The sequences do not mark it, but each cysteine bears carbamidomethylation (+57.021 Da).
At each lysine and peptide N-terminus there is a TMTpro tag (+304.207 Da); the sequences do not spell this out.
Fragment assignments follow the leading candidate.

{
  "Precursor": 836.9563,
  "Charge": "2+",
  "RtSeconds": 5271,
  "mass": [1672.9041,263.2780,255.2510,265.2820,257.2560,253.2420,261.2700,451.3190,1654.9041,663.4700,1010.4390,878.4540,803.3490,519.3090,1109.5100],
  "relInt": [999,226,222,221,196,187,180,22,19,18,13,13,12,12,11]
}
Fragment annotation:
* 451.3190 = y1
* 519.3090 = b2
* 663.4700 = y3
* 1010.4390 = b6
* 1109.5100 = b7
* 1672.9041 = precursor
Sequence: VDCSEDVIK
Est. probability: 85%
Modifications: only the fixed ones
Chemical formula: C59[13C]14H123N13[15N]4O24S
Calculated mass: 1671.8999 Da
Matched intensity: 46%
Cleavages seen: 4 of 8
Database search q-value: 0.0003

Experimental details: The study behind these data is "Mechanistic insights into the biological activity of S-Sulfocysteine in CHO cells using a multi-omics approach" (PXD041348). Species: Cricetulus griseus. Recorded for this sample: run type: fraction series; strain: CHO-K1 GS; material: cells; extract: tryptic peptides, high pH reversed-phase fraction; fraction: fraction 1. Proteolysis: trypsin. Mass spectrometer used: timsTOF Pro.